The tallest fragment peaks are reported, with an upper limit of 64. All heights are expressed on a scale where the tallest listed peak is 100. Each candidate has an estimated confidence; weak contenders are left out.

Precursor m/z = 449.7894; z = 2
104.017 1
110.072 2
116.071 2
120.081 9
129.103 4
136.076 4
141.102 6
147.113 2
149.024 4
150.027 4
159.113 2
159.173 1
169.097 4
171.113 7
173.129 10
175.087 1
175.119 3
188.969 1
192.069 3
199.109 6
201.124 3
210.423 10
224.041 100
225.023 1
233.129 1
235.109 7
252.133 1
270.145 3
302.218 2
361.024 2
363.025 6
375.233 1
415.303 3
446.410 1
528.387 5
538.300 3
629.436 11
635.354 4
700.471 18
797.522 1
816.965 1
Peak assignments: 171.11 (a2), 199.11 (b2), 252.13 (b3-H2O), 270.15 (b3), 302.22 (y2), 415.30 (y3), 528.39 (y4), 629.44 (y5), 700.47 (y6), 797.52 (y7)
Ranking:
* TPATILLR[Methyl], probability 60%
Measured neutral mass: 897.564 Da

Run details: Species of origin: Bacillus subtilis subsp. subtilis str. 168. Sample conditions: strain: 168. The sample was digested using trypsin. The peptides were measured on Q Exactive.